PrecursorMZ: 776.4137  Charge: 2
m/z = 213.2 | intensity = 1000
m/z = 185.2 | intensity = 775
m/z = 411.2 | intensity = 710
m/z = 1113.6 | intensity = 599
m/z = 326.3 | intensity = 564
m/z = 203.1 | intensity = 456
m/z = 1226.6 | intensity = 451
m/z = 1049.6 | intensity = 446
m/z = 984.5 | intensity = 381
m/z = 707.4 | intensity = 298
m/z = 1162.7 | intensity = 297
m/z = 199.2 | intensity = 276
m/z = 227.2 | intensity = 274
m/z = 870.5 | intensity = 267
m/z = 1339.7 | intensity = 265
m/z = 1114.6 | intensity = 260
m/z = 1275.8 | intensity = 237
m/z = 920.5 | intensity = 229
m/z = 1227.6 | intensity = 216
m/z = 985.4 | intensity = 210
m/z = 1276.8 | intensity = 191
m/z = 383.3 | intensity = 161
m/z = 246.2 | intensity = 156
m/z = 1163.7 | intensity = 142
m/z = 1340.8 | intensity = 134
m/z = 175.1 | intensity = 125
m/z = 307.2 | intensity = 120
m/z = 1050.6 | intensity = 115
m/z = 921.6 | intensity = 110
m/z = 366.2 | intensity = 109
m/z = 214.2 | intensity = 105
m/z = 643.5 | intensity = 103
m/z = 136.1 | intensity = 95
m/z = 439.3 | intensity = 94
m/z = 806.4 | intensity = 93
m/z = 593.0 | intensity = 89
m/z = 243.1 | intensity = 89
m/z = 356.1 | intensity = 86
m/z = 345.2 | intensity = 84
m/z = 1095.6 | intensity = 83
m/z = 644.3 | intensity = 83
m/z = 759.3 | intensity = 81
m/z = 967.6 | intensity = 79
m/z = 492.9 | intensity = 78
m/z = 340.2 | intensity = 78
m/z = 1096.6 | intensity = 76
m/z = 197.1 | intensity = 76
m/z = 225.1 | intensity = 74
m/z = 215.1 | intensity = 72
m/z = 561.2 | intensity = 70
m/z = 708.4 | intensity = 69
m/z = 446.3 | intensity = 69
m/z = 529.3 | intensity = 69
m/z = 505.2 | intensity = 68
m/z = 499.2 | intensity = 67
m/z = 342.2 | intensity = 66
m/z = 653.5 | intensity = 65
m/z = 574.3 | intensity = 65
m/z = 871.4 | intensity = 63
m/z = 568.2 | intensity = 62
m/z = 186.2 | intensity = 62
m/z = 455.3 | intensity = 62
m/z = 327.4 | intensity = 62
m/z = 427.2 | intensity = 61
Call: VILLENYNM[Oxidation]TVAR 0.99
Modified residues: oxidation on M9; Molecular formula: C68H114N18O21S; Explained intensity: 52%; Bonds covered: 10 of 12; Taxon: Ruminiclostridium cellulolyticum; Measured neutral mass: 1550.813 Da; Order not shown by the fragments: V1-I2, N8-M9
Fragment annotation:
m/z = 213.2 | intensity = 1000 | ion = b(2)+
m/z = 185.2 | intensity = 775 | ion = a(2)+
m/z = 411.2 | intensity = 710 | ion = ?
m/z = 1113.6 | intensity = 599 | ion = y(9)+
m/z = 326.3 | intensity = 564 | ion = b(3)+
m/z = 203.1 | intensity = 456 | ion = ?
m/z = 1226.6 | intensity = 451 | ion = y(10)+
m/z = 1049.6 | intensity = 446 | ion = ?
m/z = 984.5 | intensity = 381 | ion = y(8)+
m/z = 707.4 | intensity = 298 | ion = y(6)+
m/z = 1162.7 | intensity = 297 | ion = ?
m/z = 199.2 | intensity = 276 | ion = ?
m/z = 227.2 | intensity = 274 | ion = ?
m/z = 870.5 | intensity = 267 | ion = y(7)+
m/z = 1339.7 | intensity = 265 | ion = y(11)+
m/z = 1114.6 | intensity = 260 | ion = y(9)+ isotope
m/z = 1275.8 | intensity = 237 | ion = ?
m/z = 920.5 | intensity = 229 | ion = ?
m/z = 1227.6 | intensity = 216 | ion = y(10)+ isotope
m/z = 985.4 | intensity = 210 | ion = y(8)+ isotope
m/z = 1276.8 | intensity = 191 | ion = ?
m/z = 383.3 | intensity = 161 | ion = ?
m/z = 246.2 | intensity = 156 | ion = y(2)+
m/z = 1163.7 | intensity = 142 | ion = ?
m/z = 1340.8 | intensity = 134 | ion = y(11)+ isotope
m/z = 175.1 | intensity = 125 | ion = y(1)+
m/z = 307.2 | intensity = 120 | ion = ?
m/z = 1050.6 | intensity = 115 | ion = ?
m/z = 921.6 | intensity = 110 | ion = ?
m/z = 366.2 | intensity = 109 | ion = ?
m/z = 214.2 | intensity = 105 | ion = ?
m/z = 643.5 | intensity = 103 | ion = ?
m/z = 136.1 | intensity = 95 | ion = immonium Y
m/z = 439.3 | intensity = 94 | ion = b(4)+
m/z = 806.4 | intensity = 93 | ion = ?
m/z = 593.0 | intensity = 89 | ion = ?
m/z = 243.1 | intensity = 89 | ion = ?
m/z = 356.1 | intensity = 86 | ion = ?
m/z = 345.2 | intensity = 84 | ion = y(3)+
m/z = 1095.6 | intensity = 83 | ion = y(9)-H2O+
m/z = 644.3 | intensity = 83 | ion = ?
m/z = 759.3 | intensity = 81 | ion = ?
m/z = 967.6 | intensity = 79 | ion = ?
m/z = 492.9 | intensity = 78 | ion = y(8)++
m/z = 340.2 | intensity = 78 | ion = ?
m/z = 1096.6 | intensity = 76 | ion = ?
m/z = 197.1 | intensity = 76 | ion = ?
m/z = 225.1 | intensity = 74 | ion = ?
m/z = 215.1 | intensity = 72 | ion = ?
m/z = 561.2 | intensity = 70 | ion = ?
m/z = 708.4 | intensity = 69 | ion = y(6)+ isotope
m/z = 446.3 | intensity = 69 | ion = y(4)+
m/z = 529.3 | intensity = 69 | ion = ?
m/z = 505.2 | intensity = 68 | ion = ?
m/z = 499.2 | intensity = 67 | ion = ?
m/z = 342.2 | intensity = 66 | ion = ?
m/z = 653.5 | intensity = 65 | ion = ?
m/z = 574.3 | intensity = 65 | ion = ?
m/z = 871.4 | intensity = 63 | ion = y(7)+ isotope
m/z = 568.2 | intensity = 62 | ion = ?
m/z = 186.2 | intensity = 62 | ion = ?
m/z = 455.3 | intensity = 62 | ion = ?
m/z = 327.4 | intensity = 62 | ion = ?
m/z = 427.2 | intensity = 61 | ion = ?

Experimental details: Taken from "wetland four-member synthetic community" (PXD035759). Sample conditions: organism: Ruminiclostridium cellulolyticum + Desulfovibrio vulgaris + Methanospirillum hungatei + Methanosaeta concilii; strain: H10 + Hildenborough + JF-1 + GP6; material: cells (quad-culture cell pellet); medium: modified VM medium with 10 g/L cellulose. Proteolytic enzyme: trypsin. MS instrument: LTQ Orbitrap Elite | fragmentation: HCD. Low-resolution MS/MS; allow 0.5 m/z on fragment masses.